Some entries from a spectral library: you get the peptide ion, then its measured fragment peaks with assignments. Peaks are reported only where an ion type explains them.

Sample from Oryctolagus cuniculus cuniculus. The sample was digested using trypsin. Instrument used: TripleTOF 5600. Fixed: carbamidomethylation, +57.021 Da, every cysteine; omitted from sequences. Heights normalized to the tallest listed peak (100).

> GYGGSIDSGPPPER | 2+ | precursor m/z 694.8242
[136.076,57] <immonium Y>
[193.097,54] <a2+>
[260.088,9] <int(DSG)>
[384.180,9] <y3-NH3+>
[401.215,19] <y3+>
[404.161,9] <b5-H2O+>
[422.160,20] <b5+>
[498.268,31] <y4+>
[595.317,61] <y5+>
[652.333,67] <y6+>
[739.371,100] <y7+>
[854.402,88] <y8+>
[967.469,23] <y9+>
[1054.525,25] <y10+>
[1168.546,82] <y12+>
Certainty: very strong, 99%

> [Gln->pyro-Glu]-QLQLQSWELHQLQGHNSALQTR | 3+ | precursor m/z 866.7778
[101.071,18] <immonium Q>
[110.072,30] <immonium H>
[159.089,8] <immonium W>
[175.118,7] <y1+>
[197.130,30] <a2+>
[225.124,21] <b2+>
[242.151,16] <int(LQ)>
[246.125,10] <int(SW-CO)>
[251.150,9] <int(LH)>
[266.126,9] <int(HQ)>
[274.117,12] <int(SW)>
[316.128,6] <int(WE)>
[353.181,100] <b3+>
[362.181,6] <int(ELH-H2O)>
[380.196,6] <int(ELH)>
[403.164,9] <int(SWE)>
[404.229,8] <y3+>
[466.266,9] <b4+>
[517.317,6] <y4+>
[588.349,9] <y5+>
[675.380,18] <y6+>
[772.407,7] <y7-NH3+>
[789.424,23] <y7+>
[801.935,6] <y14++>
[926.478,13] <y8+>
[983.504,38] <y9+>
[1003.003,9] <y17++>
[1058.529,6] <y18-NH3++>
[1093.563,5] <y10-H2O+>
[1094.535,8] <y10-NH3+>
[1111.567,30] <y10+>
[1224.650,34] <y11+>
[1352.703,26] <y12+>
[1489.755,8] <y13+>
Certainty: very strong, 99%

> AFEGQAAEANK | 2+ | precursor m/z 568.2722
[101.071,5] <immonium Q>
[102.055,5] <immonium E>
[120.081,100] <immonium F>
[129.103,14] <y1-H2O+>
[143.082,6] <int(AA)>
[147.113,6] <y1+>
[186.087,18] <int(GQ)>
[191.118,97] <a2+>
[201.088,14] <int(AE)>
[219.112,38] <b2+>
[244.130,12] <y2-NH3+>
[249.123,15] <int(FE-CO)>
[254.114,4] <int(AAE-H2O)>
[257.124,13] <int(GQA)>
[261.156,25] <y2+>
[272.124,17] <int(AAE)>
[277.118,11] <int(FE)>
[297.119,43] <int(EGQ-H2O)>
[315.129,14] <int(EGQ)>
[315.169,6] <y3-NH3+>
[328.162,5] <int(GQAA)>
[332.193,32] <y3+>
[334.140,4] <int(FEG)>
[343.164,6] <int(AAEA)>
[348.155,5] <b3+>
[386.167,12] <int(EGQA)>
[443.228,11] <y4-H2O+>
[461.235,26] <y4+>
[515.241,6] <y5-NH3+>
[532.272,36] <y5+>
[586.260,8] <b6-H2O+>
[603.310,43] <y6+>
[713.359,4] <y7-H2O+>
[714.345,8] <y7-NH3+>
[731.370,10] <y7+>
[771.362,10] <y8-NH3+>
[788.390,72] <y8+>
[899.424,14] <y9-H2O+>
[917.430,65] <y9+>
Certainty: very strong, 99%

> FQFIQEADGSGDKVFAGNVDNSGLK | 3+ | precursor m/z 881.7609
[101.071,9] <immonium Q>
[120.081,100] <immonium F>
[129.101,23] <y1-H2O+>
[130.085,10] <y1-NH3+>
[147.116,8] <y1+>
[242.149,10] <int(IQ)>
[243.108,8] <int(AGN)>
[258.108,21] <int(QE)>
[259.108,33] <b2-NH3+>
[276.134,84] <b2+>
[317.111,8] <int(DNS)>
[317.217,10] <y3+>
[371.195,10] <int(IQE)>
[389.217,12] <int(QFI)>
[404.250,16] <y4+>
[423.202,26] <b3+>
[501.266,9] <y5-NH3+>
[518.289,23] <y5+>
[633.323,24] <y6+>
[732.390,15] <y7+>
[903.452,25] <y9+>
[974.489,31] <y10+>
[1121.562,33] <y11+>
[1220.628,18] <y12+>
Certainty: very strong, 99%

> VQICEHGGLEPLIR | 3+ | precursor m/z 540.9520
[101.070,11] <immonium Q>
[102.056,9] <immonium E>
[110.071,60] <immonium H>
[175.120,43] <y1+>
[211.105,10] <b2-NH3+>
[211.143,15] <int(PL)>
[228.135,18] <b2+>
[252.113,16] <int(HGG)>
[271.179,20] <y2-NH3+>
[365.194,14] <int(HGGL)>
[401.284,21] <y3+>
[481.314,21] <y4-NH3+>
[496.291,22] <y9++>
[498.342,83] <y4+>
[627.390,23] <y5+>
[697.373,20] <y12++>
[752.392,11] <y13-H2O++>
[752.884,21] <y13-NH3++>
[797.500,37] <y7+>
[854.515,100] <y8+>
[991.568,35] <y9+>
[1120.599,12] <y10+>
[1280.644,17] <y11+>
Certainty: strong, 90%